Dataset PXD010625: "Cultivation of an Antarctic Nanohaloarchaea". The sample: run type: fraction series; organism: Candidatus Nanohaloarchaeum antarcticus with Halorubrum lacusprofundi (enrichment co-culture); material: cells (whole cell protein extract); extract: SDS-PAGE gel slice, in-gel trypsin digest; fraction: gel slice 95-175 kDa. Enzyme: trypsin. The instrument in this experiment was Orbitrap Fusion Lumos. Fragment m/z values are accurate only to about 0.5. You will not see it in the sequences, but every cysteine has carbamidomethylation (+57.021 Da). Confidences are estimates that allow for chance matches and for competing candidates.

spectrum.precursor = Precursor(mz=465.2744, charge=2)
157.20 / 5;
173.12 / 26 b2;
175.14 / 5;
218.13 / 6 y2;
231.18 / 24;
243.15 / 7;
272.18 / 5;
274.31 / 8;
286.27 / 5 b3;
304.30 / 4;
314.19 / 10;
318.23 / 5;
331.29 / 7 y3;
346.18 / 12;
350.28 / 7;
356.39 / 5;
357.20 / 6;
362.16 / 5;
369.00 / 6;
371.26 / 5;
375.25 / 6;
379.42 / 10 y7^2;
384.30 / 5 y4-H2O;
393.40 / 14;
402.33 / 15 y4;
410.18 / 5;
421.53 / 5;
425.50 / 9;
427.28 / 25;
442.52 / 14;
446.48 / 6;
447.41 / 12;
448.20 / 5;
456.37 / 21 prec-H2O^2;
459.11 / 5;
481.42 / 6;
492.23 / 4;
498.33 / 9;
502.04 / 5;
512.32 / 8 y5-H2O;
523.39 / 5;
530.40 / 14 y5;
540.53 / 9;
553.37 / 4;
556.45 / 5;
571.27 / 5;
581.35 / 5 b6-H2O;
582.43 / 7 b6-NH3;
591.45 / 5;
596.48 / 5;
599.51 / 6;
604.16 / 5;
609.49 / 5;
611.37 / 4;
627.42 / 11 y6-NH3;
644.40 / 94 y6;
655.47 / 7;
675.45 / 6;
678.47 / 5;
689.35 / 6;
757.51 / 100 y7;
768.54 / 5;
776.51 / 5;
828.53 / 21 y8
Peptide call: TAINQAIAK
Estimated confidence: 0.99
Other contenders: none
Modifications: none; Elemental formula: C40H72N12O13; Explained intensity: 51%; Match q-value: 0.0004